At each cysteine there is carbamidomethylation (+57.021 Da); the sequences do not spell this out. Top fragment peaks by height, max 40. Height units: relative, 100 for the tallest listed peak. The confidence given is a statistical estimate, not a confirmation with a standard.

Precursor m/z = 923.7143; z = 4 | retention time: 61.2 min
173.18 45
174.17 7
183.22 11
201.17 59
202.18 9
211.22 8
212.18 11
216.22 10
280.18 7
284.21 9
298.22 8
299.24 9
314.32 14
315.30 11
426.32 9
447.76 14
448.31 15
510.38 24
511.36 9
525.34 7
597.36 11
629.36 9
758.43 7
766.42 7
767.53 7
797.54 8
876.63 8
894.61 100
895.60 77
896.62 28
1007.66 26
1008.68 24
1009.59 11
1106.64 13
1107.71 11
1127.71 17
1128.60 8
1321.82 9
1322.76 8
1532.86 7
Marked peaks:
- y2 +HK, 284.21
- y4 +PE, 510.38
- y5 +S, 597.36
- y5++, 299.24
- y7 +SL, 797.54
- y8 +P, 894.61
- y8++, 447.76
- y9 +L, 1007.66
- y10 +V, 1106.64
- y12 +SQ, 1321.82
- y14++ +PL, 766.42
- b2 +SL, 201.17
- b3 +L, 314.32
- b5 +PN, 525.34
- y8-H2O, 876.63
- b2-H2O, 183.22
- a2, 173.18
- y4 M+1, 511.36
- y10 M+1, 1107.71
- y12 M+1, 1322.76
First choice: SLLPNSSQDELM[+15.9949]EVEKSEQPLSQVLPSLSPEHK
Estimated confidence: fairly confident
Could also be: nothing close
Molecular formula: C158H259N41O58S; Calculated monoisotopic mass: 3690.8298 Da; Precursor mass error: -0.5 ppm; Intensity explained: 58%; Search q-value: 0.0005; Measured neutral mass: 3690.828 Da; Residues the ladder does not order: S1-L2, P4-N5, S6-Q19, P20-L21, S22-Q23, S27-L28, P30-E31, H32-K33

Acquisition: Species of origin: Mus musculus. Sample details: strain: embryonic stem cells; material: nuclear extract; genotype: FLAG-BMAL1 expressing; treatment: anti-FLAG immunoprecipitation; extract: anti-FLAG pull-down, on-bead tryptic digest. Enzyme: trypsin. Instrument = LTQ Orbitrap; fragmentation = HCD. Fragment m/z values are accurate only to about 0.5.